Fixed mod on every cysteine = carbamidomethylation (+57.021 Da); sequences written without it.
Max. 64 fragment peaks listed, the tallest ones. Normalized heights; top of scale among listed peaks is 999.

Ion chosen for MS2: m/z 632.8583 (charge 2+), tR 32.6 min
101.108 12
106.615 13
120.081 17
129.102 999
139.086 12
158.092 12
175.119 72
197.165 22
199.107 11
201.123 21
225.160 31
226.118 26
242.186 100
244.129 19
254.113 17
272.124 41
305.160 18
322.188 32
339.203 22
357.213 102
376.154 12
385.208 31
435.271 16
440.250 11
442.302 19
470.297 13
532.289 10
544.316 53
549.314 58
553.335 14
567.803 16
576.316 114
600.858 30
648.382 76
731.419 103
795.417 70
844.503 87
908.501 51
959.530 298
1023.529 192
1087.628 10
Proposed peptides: {"LKDIM(ox)VNIFR": 0.99}
Modifications: oxidation on M5; Molecular formula: C57H97N15O15S; Mass error: +0.9 ppm; Backbone bonds with an ion: 9 of 9; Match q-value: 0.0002
Fragment annotation: 175.119: y1; 322.188: y2; 435.271: y3; 549.314: y4; 648.382: y5; 795.417: y6; 908.501: y7; 1023.529: y8; 576.316: y9++; 242.186: b2; 357.213: b3; 470.297: b4; 158.092: y1-NH3; 305.160: y2-NH3; 532.289: y4-NH3; 731.419: y6-CH4SO; 844.503: y7-CH4SO; 959.530: y8-CH4SO; 1087.628: y9-CH4SO; 544.316: y9-CH4SO++; 567.803: y9-NH3++; 225.160: b2-NH3; 339.203: b3-H2O; 553.335: b5-CH4SO; 442.302: a4; 600.858: p-CH4SO++; 376.154: internal DIM(ox); 101.108: immonium K; 120.081: immonium F

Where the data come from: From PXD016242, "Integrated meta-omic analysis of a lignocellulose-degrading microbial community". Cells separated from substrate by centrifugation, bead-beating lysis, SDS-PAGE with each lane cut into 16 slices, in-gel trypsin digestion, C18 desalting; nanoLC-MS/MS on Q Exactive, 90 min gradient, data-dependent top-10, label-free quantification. Sample conditions: organism: SEM1b microbial consortium (Ruminiclostridium thermocellum, Coprothermobacter proteolyticus, Methanothermobacter thermautotrophicus and others); material: cells from culture; medium: spruce cellulose medium; time: 23 h. The peptides result from digestion with trypsin. Note that the data were acquired on Q Exactive with HCD fragmentation.